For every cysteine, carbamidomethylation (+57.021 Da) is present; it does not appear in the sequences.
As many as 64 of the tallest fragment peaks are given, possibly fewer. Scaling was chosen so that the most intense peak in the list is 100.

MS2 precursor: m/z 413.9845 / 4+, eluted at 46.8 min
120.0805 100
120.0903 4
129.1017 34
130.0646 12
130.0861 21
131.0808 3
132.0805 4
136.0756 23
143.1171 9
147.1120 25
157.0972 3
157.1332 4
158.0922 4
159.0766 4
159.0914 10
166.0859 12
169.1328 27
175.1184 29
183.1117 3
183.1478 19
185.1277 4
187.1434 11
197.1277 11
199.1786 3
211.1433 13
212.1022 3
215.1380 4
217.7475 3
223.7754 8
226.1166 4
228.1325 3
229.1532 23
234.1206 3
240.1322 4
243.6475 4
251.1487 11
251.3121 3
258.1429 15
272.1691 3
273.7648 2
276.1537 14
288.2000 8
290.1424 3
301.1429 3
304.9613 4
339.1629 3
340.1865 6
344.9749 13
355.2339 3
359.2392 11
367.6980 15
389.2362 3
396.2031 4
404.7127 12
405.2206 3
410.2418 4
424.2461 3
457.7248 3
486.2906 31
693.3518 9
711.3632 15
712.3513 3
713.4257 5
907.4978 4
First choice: IHHHSVPVFIPLEK
Confidence in the match: 0.99
Mods: none | Formula: C79H121N21O18 | Theoretical neutral mass: 1651.9198 Da | Precursor mass error: -6.6 ppm | Bonds covered: 7 of 13 | Source protein: Centromere protein O (Cenpo, Q8K015)
Ions assigned: 147.11 y1 +K; 276.15 y2 +E; 389.24 y3 +L; 486.29 y4 +P; 243.65 y4^2; 251.15 b2 +IH; 711.36 b6; 404.71 b7^2 +P; 129.10 y1-H2O; 130.09 y1-NH3; 258.14 y2-H2O; 693.35 b6-H2O; 340.19 PLE internal; 120.08 imm. F

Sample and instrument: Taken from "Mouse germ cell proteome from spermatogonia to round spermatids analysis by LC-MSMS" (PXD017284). The sample was prepared from Mus musculus. Sample conditions: material: male germ cells; fraction: fraction 4. Proteolytic enzyme: trypsin. Fragmentation was carried out by HCD, with Q Exactive HF as the instrument.